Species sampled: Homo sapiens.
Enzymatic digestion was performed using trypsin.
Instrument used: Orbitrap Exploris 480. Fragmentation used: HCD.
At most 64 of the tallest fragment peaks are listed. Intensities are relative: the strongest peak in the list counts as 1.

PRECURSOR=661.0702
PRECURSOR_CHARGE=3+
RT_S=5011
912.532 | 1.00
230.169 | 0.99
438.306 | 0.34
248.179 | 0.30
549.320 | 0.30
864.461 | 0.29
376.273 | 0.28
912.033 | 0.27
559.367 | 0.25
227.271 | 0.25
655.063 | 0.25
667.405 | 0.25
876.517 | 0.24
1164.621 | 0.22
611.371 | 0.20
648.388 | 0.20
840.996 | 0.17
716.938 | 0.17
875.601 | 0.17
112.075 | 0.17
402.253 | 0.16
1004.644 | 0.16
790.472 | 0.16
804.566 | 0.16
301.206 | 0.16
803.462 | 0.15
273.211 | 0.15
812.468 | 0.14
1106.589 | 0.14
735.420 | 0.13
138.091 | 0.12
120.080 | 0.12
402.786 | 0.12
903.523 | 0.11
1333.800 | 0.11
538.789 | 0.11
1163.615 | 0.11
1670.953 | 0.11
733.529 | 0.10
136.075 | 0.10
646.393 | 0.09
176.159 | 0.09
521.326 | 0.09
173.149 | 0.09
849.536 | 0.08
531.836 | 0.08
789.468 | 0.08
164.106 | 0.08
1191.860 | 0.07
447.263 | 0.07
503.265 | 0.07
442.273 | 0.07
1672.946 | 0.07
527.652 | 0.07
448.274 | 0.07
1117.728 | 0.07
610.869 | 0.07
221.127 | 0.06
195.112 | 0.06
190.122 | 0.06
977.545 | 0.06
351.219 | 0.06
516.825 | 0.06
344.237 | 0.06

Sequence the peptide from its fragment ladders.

Precursor: m/z 661.0702; charge: 3+; neutral mass: 1980.189 Da.

y ions, from the C-terminus, starting at water plus a proton (19.018):
y1 376.273: +357.255 = K(+229.16)
y2 733.529: +357.256 = K(+229.16)
y3 804.566: +71.037 = A
y4 875.601: +71.035 = A
y5 1004.644: +129.043 = E
y6 1117.728: +113.084 = L/I
y8 1333.800: +216.072 = a gap that could be D + T, or E + S
Whole peptide (MH+) minus the last y ion: 647.40 = an unread stretch

b-ion ladder, read starting at the N-terminus, from a single proton (1.007):
b1 301.206: +300.199 = A with the terminal +229.16
b2 402.253: +101.047 = T
b3 549.320: +147.067 = F
b4 648.388: +99.068 = V
b5 735.420: +87.032 = S
b6 864.461: +129.041 = E
b7 977.545: +113.084 = L/I
b8 1106.589: +129.044 = E

We match the spectrum to [TMT6plex]-ATFVSELEAAK[TMT6plex]K[TMT6plex], calculated mass 1980.186 Da. Caveat: nothing in these steps tells L from I.

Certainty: 99%
Annotation:
| m/z | ion |
|---|---|
| 230.169 | cleaved tag |
| 438.306 | y4(2+) |
| 549.320 | b3 |
| 864.461 | b6 |
| 376.273 | y1 |
| 559.367 | y6(2+) |
| 655.063 | parent-H2O(3+) |
| 667.405 | y8(2+) |
| 648.388 | b4 |
| 840.996 | y11(2+) |
| 716.938 | y9(2+) |
| 875.601 | y4 |
| 402.253 | b2 |
| 1004.644 | y5 |
| 790.472 | y10(2+) |
| 804.566 | y3 |
| 301.206 | b1 |
| 803.462 | b11(2+) |
| 273.211 | a1 |
| 1106.589 | b8 |
| 735.420 | b5 |
| 120.080 | Imm-F |
| 402.786 | y3(2+) |
| 1333.800 | y8 |
| 733.529 | y2 |
| 521.326 | a3 |
| 1117.728 | y6 |
| 977.545 | b7 |